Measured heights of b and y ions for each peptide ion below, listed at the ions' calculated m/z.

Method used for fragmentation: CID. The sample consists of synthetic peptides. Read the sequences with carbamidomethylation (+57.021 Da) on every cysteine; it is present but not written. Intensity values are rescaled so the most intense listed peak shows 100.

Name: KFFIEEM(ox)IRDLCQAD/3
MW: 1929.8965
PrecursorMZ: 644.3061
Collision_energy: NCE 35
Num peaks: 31
205.082 3 y2
212.123 1 b3++
276.171 1 b2
333.140 2 y3
333.186 2 b5++
423.239 1 b3
439.195 1 y7++
471.225 2 b7++
493.171 5 y4
527.768 1 b8++
536.323 2 b4
605.818 7 b9++
606.255 7 y5
633.776 1 y10++
663.332 2 b10++
698.298 1 y11++
719.874 25 b11++
721.282 5 y6
794.408 1 b6
799.889 33 b12++
828.374 1 y13++
863.918 100 b13++
877.383 1 y7
899.437 49 b14++
941.444 1 b7
990.467 1 y8
1054.528 1 b8
1137.503 1 y9
1210.629 1 b9
1325.656 1 b10
1598.771 1 b12

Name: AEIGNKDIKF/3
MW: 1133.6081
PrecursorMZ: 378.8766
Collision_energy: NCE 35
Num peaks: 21
166.086 11 y1
201.087 28 b2
204.136 1 y3++
294.181 2 y2
307.169 3 b6++
314.171 5 b3
325.697 1 y5++
364.682 4 b7++
371.193 1 b4
407.265 9 y3
411.229 28 y7++
421.224 1 b8++
467.771 100 y8++
485.235 8 b5
485.272 8 b9++
522.292 2 y4
532.293 10 y9++
613.330 1 b6
650.387 1 y5
764.430 1 y6
841.441 1 b8

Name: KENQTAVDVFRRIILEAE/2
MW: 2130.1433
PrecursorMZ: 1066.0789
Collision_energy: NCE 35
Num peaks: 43
348.140 1 y3
372.188 2 b3
461.224 1 y4
493.251 1 b9++
500.246 2 b4
574.308 1 y5
601.294 2 b5
623.369 10 y10++
644.836 1 b11++
672.331 4 b6
680.883 3 y11++
687.392 3 y6
722.886 8 b12++
730.417 3 y12++
765.936 10 y13++
771.400 13 b7
779.428 8 b13++
816.459 9 y14++
835.970 13 b14++
843.493 18 y7
880.489 4 y15++
886.427 60 b8
892.513 11 b15++
937.510 83 y16++
957.034 100 b16++
985.495 4 b9
992.552 50 b17++
999.595 6 y8
1002.031 63 y17++
1132.563 2 b10
1146.663 4 y9
1245.731 92 y10
1288.664 7 b11
1360.758 6 y11
1444.766 2 b12
1459.827 1 y12
1530.864 3 y13
1557.850 1 b13
1631.911 2 y14
1670.934 1 b14
1784.018 1 b15
1874.013 1 y16
1984.097 1 b17

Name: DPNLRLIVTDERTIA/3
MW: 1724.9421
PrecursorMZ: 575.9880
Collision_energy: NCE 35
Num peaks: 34
203.139 6 y2
213.087 3 b2
295.169 2 y5++
304.187 1 y3
327.130 4 b3
352.682 8 y6++
355.203 8 b6++
403.206 34 y7++
411.745 48 b7++
440.214 12 b4
452.740 31 y8++
460.288 24 y4
461.279 100 b8++
509.282 45 y9++
511.803 52 b9++
569.317 12 b10++
589.330 19 y5
596.315 9 b5
633.838 7 b11++
643.875 12 y11++
700.417 19 y12++
704.357 48 y6
709.399 30 b6
711.889 20 b12++
757.438 18 y13++
762.412 70 b13++
805.405 76 y7
818.954 67 b14++
822.483 33 b7
904.473 37 y8
921.552 26 b8
1017.557 1 y9
1022.599 6 b9
1137.626 1 b10

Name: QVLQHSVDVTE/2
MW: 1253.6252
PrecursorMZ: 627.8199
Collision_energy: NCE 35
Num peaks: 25
228.134 4 b2
249.108 75 y2
341.218 3 b3
347.188 1 b6++
348.177 5 y3
396.722 1 b7++
454.235 9 b8++
463.203 11 y4
469.277 2 b4
503.769 30 b9++
514.256 3 y9++
554.293 79 b10++
562.272 2 y5
563.791 1 y10++
606.336 4 b5
649.304 2 y6
693.368 2 b6
786.363 5 y7
792.436 19 b7
907.463 13 b8
914.421 3 y8
1006.532 100 b9
1027.505 12 y9
1107.579 6 b10
1126.574 1 y10

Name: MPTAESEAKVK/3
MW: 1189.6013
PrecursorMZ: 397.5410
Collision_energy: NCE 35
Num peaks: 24
147.113 6 y1
187.642 1 y3++
223.160 29 y4++
229.101 19 b2
246.181 4 y2
287.682 3 y5++
330.148 3 b3
331.198 42 y6++
374.276 7 y3
395.719 1 y7++
401.185 1 b4
431.237 15 y8++
445.313 22 y4
473.221 22 b9++
481.761 100 y9++
574.356 6 y5
617.260 3 b6
661.388 9 y6
746.303 6 b7
790.430 4 y7
817.340 1 b8
861.468 8 y8
945.435 1 b9
962.515 1 y9

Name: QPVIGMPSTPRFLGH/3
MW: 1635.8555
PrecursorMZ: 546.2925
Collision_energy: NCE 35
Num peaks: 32
156.077 2 y1
213.098 2 y2
226.119 1 b2
315.180 1 y5++
325.187 2 b3
326.182 1 y3
363.706 3 y6++
414.230 2 y7++
438.271 8 b4
457.746 2 y8++
473.251 1 y4
495.293 1 b5
506.272 100 y9++
571.792 16 y10++
600.303 81 y11++
626.333 1 b6
629.352 1 y5
656.845 30 y12++
706.379 15 y13++
712.890 1 b13++
723.386 1 b7
726.405 10 y6
741.400 8 b14++
810.418 1 b8
827.452 1 y7
911.466 1 b9
914.484 1 y8
1008.518 1 b10
1011.537 2 y9
1142.578 1 y10
1199.599 1 y11
1411.751 1 y13

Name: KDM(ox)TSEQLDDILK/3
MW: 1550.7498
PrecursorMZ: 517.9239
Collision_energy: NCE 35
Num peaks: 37
147.113 1 y1
187.144 1 y3++
196.086 1 b3++
244.129 1 b2
260.197 6 y2
290.126 4 b5++
302.171 1 y5++
354.647 15 b6++
358.713 18 y6++
373.281 4 y3
391.165 6 b3
418.676 42 b7++
422.742 40 y7++
475.218 74 b8++
487.264 11 y8++
488.308 10 y4
492.212 18 b4
530.780 4 y9++
532.732 3 b9++
579.244 19 b5
581.304 5 y10++
590.245 7 b10++
603.335 100 y5
646.787 13 b11++
654.821 1 y11++
703.329 42 b12++
708.287 44 b6
712.335 1 y12++
716.419 84 y6
836.345 27 b7
844.477 26 y7
949.430 1 b8
973.520 2 y8
1064.456 1 b9
1161.600 1 y10
1179.483 1 b10
1292.568 1 b11

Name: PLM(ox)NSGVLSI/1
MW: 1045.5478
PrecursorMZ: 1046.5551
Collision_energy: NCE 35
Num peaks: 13
332.218 1 y3
358.180 18 b3
431.286 1 y4
472.222 22 b4
488.308 7 y5
559.254 14 b5
616.276 11 b6
689.383 6 y7
715.344 67 b7
828.428 100 b8
836.418 15 y8
915.460 61 b9
949.502 2 y9